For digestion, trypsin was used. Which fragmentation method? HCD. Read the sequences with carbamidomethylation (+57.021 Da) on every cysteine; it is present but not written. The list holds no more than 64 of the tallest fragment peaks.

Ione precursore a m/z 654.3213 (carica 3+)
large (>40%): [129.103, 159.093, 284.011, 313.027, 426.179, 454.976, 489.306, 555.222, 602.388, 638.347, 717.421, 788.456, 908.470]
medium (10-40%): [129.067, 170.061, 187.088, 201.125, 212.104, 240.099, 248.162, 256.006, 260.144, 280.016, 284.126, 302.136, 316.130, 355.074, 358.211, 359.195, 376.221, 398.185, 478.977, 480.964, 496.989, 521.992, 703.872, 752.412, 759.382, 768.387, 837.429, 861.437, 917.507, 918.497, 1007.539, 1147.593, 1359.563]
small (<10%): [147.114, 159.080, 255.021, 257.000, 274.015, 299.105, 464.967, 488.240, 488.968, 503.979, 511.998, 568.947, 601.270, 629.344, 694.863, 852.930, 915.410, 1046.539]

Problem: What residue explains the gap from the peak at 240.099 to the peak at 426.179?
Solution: The gap amounts to 186.080; the matching residue is tryptophan (W) at residue mass 186.079.

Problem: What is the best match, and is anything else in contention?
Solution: [Gln->pyro-Glu]-QQWEMKTEEADLLQTK (confident, 99%)

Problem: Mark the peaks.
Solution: 147.11 = y1, 248.16 = y2, 376.22 = y3, 489.31 = y4, 602.39 = y5, 717.42 = y6, 788.46 = y7, 917.51 = y8, 1046.54 = y9, 1147.59 = y10, 638.35 = y11^2, 703.87 = y12^2, 768.39 = y13^2, 861.44 = y14^2, 240.10 = b2, 426.18 = b3, 555.22 = b4, 915.41 = b7, 1359.56 = b11, 129.10 = y1-18, 358.21 = y3-18, 359.20 = y3-17, 629.34 = y11-18^2, 694.86 = y12-18^2, 759.38 = y13-18^2, 212.10 = a2, 398.19 = a3, 260.14 = internal-MK, 316.13 = internal-WE, 488.24 = internal-KTEE, 159.09 = Imm-W

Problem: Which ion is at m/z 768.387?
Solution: m/z 768.387 is due to y13^2, that is, the last 13 residues (EMKTEEADLLQTK), charge 2+.

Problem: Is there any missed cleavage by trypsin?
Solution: The peptide has 1, after K6.

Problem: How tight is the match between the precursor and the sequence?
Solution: Against the calculated m/z of 654.3155, the error is +8.8 ppm.

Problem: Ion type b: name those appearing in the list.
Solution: b2, b3, b4, b7 and b11.